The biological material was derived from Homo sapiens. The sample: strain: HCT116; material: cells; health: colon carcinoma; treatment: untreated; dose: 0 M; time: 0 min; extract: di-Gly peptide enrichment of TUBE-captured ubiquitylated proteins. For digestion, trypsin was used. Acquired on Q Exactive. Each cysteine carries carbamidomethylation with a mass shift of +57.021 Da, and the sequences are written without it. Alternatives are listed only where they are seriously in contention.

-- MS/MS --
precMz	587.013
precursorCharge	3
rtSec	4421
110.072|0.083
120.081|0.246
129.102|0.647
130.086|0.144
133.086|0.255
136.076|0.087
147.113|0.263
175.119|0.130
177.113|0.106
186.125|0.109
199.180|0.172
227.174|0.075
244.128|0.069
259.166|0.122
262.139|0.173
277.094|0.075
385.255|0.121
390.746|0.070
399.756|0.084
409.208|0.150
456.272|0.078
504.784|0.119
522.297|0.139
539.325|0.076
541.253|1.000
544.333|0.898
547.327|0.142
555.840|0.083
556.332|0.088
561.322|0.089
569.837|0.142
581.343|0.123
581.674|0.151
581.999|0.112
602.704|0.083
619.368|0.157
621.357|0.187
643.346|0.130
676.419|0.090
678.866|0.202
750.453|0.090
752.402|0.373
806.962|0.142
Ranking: {"GKVRDKLNNLVLFDK": "firm, 99%"}
Share of listed intensity explained: 41%
Backbone bonds with an ion: 7 of 14
Taxon: Homo sapiens
Observed mass: 1758.017 Da
Annotated peaks: 120.081 (F immonium) | 129.102 (y1-H2O) | 130.086 (y1-NH3) | 147.113 (y1) | 186.125 (b2) | 244.128 (y2-H2O) | 262.139 (y2) | 390.746 (b7-NH3(2+)) | 409.208 (y3) | 456.272 (b8(2+)) | 504.784 (b9-NH3(2+)) | 522.297 (y4) | 561.322 (b10-NH3(2+)) | 569.837 (b10(2+)) | 581.343 (precursor-NH3(3+)) | 581.674 (precursor-NH3(3+) iso1) | 619.368 (b11(2+)) | 621.357 (y5) | 806.962 (b14(2+))